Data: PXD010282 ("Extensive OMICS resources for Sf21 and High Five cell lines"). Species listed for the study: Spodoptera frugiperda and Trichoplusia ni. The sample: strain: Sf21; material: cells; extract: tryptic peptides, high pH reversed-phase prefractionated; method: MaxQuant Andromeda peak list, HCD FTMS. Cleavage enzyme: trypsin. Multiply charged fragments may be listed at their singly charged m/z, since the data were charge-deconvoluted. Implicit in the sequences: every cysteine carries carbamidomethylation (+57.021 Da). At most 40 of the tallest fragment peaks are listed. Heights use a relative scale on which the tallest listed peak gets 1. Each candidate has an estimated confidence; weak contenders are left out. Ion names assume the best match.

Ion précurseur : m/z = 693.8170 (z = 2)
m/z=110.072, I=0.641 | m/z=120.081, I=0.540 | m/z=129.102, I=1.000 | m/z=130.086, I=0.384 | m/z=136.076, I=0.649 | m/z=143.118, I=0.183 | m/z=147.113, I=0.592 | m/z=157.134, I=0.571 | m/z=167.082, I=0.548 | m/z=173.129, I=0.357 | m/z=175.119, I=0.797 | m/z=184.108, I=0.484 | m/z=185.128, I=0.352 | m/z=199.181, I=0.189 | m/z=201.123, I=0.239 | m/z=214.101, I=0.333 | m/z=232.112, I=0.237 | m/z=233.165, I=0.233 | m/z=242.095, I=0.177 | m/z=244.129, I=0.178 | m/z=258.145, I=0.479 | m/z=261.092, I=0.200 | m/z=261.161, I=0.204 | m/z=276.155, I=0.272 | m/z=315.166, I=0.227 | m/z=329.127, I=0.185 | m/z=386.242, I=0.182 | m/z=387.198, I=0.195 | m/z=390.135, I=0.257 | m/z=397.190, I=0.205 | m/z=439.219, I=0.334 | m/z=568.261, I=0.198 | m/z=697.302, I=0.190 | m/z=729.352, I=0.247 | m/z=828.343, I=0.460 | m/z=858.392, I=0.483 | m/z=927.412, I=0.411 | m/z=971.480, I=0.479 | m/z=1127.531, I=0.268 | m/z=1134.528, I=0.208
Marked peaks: y1-H2O (129.102); y1-NH3 (130.086); imm. Y (136.076); y1 (147.113); a2 (232.112); b2-H2O (242.095); y2-H2O (258.145); y2 (276.155); b3-H2O (329.127); int. MEE (390.135); y3 (439.219); y4 (568.261); y5 (697.302); y6 (828.343); y7 (927.412); y9 (1127.531)
ID: QMSIVMEEYEK (confidence 99%)
Formula: C59H95N13O21S2
Calculated mass: 1385.6207 Da
Error: -0.9 ppm
Share of listed intensity explained: 42%
Bond coverage: 8 of 10
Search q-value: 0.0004
Neutral mass: 1385.619 Da
Stretches of unproven order: Q1-M2, S3-I4